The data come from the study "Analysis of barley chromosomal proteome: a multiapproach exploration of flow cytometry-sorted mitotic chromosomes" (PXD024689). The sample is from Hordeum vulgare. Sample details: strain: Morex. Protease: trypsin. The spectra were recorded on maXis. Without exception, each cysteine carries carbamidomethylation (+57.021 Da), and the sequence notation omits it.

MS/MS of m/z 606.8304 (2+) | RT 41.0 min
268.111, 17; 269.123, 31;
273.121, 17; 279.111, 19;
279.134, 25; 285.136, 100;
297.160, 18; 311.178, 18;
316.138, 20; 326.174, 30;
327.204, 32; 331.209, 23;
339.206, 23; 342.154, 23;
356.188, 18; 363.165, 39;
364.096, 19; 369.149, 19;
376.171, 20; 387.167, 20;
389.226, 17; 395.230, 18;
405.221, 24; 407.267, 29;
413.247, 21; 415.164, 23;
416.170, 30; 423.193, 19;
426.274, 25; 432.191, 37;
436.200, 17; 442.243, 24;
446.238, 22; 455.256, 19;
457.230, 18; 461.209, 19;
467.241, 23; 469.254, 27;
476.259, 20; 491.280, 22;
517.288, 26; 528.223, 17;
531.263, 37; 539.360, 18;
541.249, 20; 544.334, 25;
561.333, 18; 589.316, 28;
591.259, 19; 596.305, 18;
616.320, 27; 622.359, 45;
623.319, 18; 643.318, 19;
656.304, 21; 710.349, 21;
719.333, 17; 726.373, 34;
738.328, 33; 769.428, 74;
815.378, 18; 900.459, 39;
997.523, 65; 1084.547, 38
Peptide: KSPMFSQFIK
Assignment confidence: confident
PTMs: none | Chemical formula: C57H89N13O14S | Precursor error: +7.4 ppm | Cleavages seen: 5 of 9 | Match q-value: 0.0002 | Observed mass: 1211.646 Da
Labelled peaks:
268.111, 17 [none]; 269.123, 31 [none];
273.121, 17 [none]; 279.111, 19 [none];
279.134, 25 [none]; 285.136, 100 [none];
297.160, 18 [none]; 311.178, 18 [none];
316.138, 20 [none]; 326.174, 30 [none];
327.204, 32 [none]; 331.209, 23 [none];
339.206, 23 [none]; 342.154, 23 [none];
356.188, 18 [none]; 363.165, 39 [none];
364.096, 19 [none]; 369.149, 19 [none];
376.171, 20 [none]; 387.167, 20 [none];
389.226, 17 [none]; 395.230, 18 [none];
405.221, 24 [none]; 407.267, 29 [y3];
413.247, 21 [none]; 415.164, 23 [none];
416.170, 30 [none]; 423.193, 19 [none];
426.274, 25 [none]; 432.191, 37 [none];
436.200, 17 [none]; 442.243, 24 [none];
446.238, 22 [none]; 455.256, 19 [none];
457.230, 18 [none]; 461.209, 19 [none];
467.241, 23 [none]; 469.254, 27 [none];
476.259, 20 [none]; 491.280, 22 [none];
517.288, 26 [none]; 528.223, 17 [none];
531.263, 37 [none]; 539.360, 18 [none];
541.249, 20 [none]; 544.334, 25 [none];
561.333, 18 [none]; 589.316, 28 [none];
591.259, 19 [none]; 596.305, 18 [none];
616.320, 27 [none]; 622.359, 45 [y5];
623.319, 18 [none]; 643.318, 19 [none];
656.304, 21 [none]; 710.349, 21 [none];
719.333, 17 [none]; 726.373, 34 [none];
738.328, 33 [none]; 769.428, 74 [y6];
815.378, 18 [none]; 900.459, 39 [none];
997.523, 65 [y8]; 1084.547, 38 [y9]